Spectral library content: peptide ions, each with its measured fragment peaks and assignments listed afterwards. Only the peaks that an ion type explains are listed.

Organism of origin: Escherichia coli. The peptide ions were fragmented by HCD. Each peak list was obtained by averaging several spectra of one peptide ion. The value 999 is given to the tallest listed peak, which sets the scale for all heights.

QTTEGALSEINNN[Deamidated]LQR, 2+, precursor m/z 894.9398
175.119; 375 [y1]
202.118; 102 [a2]
212.103; 229 [b2-H2O]
213.087; 159 [b2-NH3]
230.114; 283 [b2]
288.118; 197 [internal-TEG]
303.177; 177 [y2]
313.150; 105 [b3-H2O]
416.262; 999 [y3]
442.190; 135 [b4-H2O]
500.197; 319 [b5-NH3]
531.290; 215 [y4]
570.255; 151 [b6-H2O]
571.234; 278 [b6-NH3]
645.329; 145 [y5]
684.312; 101 [b7-NH3]
759.375; 349 [y6]
872.464; 270 [y7]
885.936; 309 [parent-H2O 2+]
1001.504; 234 [y8]
1088.534; 698 [y9]
1201.620; 435 [y10]
1202.609; 145 [y10 M+1]
1272.663; 145 [y11]
1329.669; 343 [y12]
1458.711; 129 [y13]
1559.746; 171 [y14]
Conf.: 0.98

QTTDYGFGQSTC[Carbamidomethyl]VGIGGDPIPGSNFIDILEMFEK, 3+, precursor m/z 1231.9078
258.145; 35 [y2-H2O]
276.156; 57 [y2]
327.130; 80 [internal-GGDP]
343.162; 31 [internal-IGGD]
356.156; 67 [internal-PGSN]
423.224; 104 [y3]
429.161; 48 [b4-NH3]
446.188; 37 [b4]
503.224; 92 [internal-PGSNF]
554.263; 117 [y4]
592.226; 49 [b5-NH3]
609.251; 45 [b5]
649.247; 77 [b6-NH3]
683.306; 110 [y5]
795.329; 42 [b7-H2O]
796.399; 144 [y6]
811.404; 39 [y14-H2O 2+]
811.899; 53 [y14-NH3 2+]
813.340; 63 [b7]
820.406; 747 [y14 2+]
870.362; 37 [b8]
909.476; 113 [y7]
925.479; 31 [y16 2+]
980.409; 42 [b9-H2O]
981.401; 48 [b9-NH3]
998.420; 82 [b9]
1024.501; 224 [y8]
1137.587; 151 [y9]
1168.483; 34 [b11-H2O]
1284.659; 78 [y10]
1346.536; 38 [b12]
1398.702; 66 [y11]
1427.586; 44 [b13-H2O]
1445.602; 68 [b13]
1485.718; 63 [y12]
1502.620; 58 [b14]
1542.750; 76 [y13]
1597.693; 36 [b15-H2O]
1615.704; 57 [b15]
1621.797; 43 [y14-H2O]
1622.790; 50 [y14-NH3]
1639.807; 999 [y14]
1826.770; 36 [b18-H2O]
1844.775; 68 [b18]
1849.941; 127 [y16]
2079.022; 56 [y19]
Conf.: 0.99